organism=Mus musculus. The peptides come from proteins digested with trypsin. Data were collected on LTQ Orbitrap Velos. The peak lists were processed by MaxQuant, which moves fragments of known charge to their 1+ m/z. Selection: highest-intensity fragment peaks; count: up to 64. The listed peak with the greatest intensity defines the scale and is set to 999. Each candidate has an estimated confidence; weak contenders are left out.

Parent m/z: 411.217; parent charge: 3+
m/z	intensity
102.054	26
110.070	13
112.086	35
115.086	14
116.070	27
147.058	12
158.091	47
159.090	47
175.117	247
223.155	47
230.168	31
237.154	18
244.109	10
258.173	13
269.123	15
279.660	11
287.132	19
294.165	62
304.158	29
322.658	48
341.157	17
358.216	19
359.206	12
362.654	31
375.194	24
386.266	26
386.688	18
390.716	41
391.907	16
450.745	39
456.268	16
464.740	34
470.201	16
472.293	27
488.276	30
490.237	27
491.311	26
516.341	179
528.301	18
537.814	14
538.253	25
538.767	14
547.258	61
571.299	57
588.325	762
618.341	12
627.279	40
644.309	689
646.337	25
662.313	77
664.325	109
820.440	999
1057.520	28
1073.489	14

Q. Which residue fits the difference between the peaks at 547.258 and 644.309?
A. The gap equals 97.051 and corresponds to proline (P), which has a residue mass of 97.053.

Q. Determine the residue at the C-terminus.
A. Arginine, R.

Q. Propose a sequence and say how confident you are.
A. (+229.16)-RSDPGWER, 99%

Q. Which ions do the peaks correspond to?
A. {"b3": 588.325, "y5": 644.309, "y1": 175.117, "y4": 547.258, "b3-NH3": 571.299, "y5++": 322.658, "immonium W": 159.090, "y1-NH3": 158.091, "y5-NH3": 627.279, "immonium R-NH3": 112.086, "b6++": 464.740, "cleaved tag": 230.168, "y2": 304.158, "b7": 1057.520, "y3": 490.237, "b1": 386.266, "immonium E": 102.054, "y2-NH3": 287.132, "b2++": 237.154, "internal PGW": 341.157, "internal PGWE": 470.201, "b2-NH3": 456.268}

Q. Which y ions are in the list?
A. y1, y2, y3, y4 and y5.

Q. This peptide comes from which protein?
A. Misshapen-like kinase 1 (Mink1, Q9JM52), residues 705 to 712.

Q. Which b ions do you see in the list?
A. b1, b2, b3, b6 and b7.